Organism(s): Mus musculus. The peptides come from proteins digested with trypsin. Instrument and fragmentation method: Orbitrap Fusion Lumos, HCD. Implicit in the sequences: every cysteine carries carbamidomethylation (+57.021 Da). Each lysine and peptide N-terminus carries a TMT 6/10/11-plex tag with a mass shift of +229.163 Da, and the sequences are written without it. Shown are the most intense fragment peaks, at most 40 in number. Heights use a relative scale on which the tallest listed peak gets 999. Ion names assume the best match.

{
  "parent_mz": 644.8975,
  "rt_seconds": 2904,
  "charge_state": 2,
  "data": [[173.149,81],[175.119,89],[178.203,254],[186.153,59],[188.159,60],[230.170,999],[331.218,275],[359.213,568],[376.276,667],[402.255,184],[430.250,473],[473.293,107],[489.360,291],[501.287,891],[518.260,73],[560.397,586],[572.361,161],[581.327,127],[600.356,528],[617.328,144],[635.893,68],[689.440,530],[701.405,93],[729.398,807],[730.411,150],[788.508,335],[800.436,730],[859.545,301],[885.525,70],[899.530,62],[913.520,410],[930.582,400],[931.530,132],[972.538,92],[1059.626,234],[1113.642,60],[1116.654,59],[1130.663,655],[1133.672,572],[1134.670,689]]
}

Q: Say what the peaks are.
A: 230.17 (tag ion); 331.22 (a1); 359.21 (b1); 376.28 (y1); 402.26 (a2); 430.25 (b2); 473.29 (a3); 489.36 (y2); 501.29 (b3); 560.40 (y3); 572.36 (a4); 600.36 (b4); 635.89 (p-H2O++); 689.44 (y4); 701.41 (a5); 729.40 (b5); 788.51 (y5); 800.44 (b6); 859.55 (y6); 885.53 (a7); 913.52 (b7); 930.58 (y7)

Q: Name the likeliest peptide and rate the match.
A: {"EAAVEALK": "99%"}

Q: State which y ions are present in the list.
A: y1, y2, y3, y4, y5, y6 and y7.

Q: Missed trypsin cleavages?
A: It has none.

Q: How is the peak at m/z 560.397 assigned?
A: m/z 560.397 = y3; the last 3 residues (ALK), charge 1+.